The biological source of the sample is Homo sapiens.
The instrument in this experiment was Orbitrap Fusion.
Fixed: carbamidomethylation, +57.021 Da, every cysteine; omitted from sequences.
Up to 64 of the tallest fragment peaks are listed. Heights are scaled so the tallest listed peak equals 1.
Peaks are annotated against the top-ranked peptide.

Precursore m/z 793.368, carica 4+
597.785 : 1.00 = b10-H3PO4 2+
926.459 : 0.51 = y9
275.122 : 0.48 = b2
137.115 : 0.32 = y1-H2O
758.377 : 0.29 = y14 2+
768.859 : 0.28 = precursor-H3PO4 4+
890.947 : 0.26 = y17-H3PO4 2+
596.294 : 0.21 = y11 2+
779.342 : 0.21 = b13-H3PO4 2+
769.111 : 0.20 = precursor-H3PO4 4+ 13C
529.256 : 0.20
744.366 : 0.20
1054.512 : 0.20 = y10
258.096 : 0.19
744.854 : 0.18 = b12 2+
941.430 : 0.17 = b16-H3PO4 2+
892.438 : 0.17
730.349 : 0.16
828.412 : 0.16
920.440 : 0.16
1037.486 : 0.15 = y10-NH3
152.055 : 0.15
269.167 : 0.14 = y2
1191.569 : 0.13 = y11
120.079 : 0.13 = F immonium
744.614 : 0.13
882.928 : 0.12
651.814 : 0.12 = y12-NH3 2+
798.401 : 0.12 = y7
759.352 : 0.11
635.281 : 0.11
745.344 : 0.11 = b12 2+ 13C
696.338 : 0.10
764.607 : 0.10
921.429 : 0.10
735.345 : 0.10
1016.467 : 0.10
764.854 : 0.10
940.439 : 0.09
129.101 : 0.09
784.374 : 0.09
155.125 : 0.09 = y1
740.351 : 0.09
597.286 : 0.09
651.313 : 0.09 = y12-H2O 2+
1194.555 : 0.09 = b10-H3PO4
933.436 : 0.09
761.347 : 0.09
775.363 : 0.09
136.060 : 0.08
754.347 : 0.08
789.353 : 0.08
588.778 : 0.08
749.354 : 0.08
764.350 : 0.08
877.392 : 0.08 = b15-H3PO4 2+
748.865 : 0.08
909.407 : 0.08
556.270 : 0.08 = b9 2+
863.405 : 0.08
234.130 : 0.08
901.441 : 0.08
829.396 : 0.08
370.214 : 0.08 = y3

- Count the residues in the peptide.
  The peptide has 27 residues.

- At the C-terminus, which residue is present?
  Lysine [K].

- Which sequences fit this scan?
  HHDTHFGR[+10.0083]LT[+79.9663]PVS[+79.9663]PVQHQGATVNNTNK[+8.0142] [probable]; else HHDT[+79.9663]HFGR[+10.0083]LTPVS[+79.9663]PVQHQGATVNNTNK[+8.0142] [unlikely]

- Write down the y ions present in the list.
  y1, y2, y3, y7, y9, y10, y11 and y14.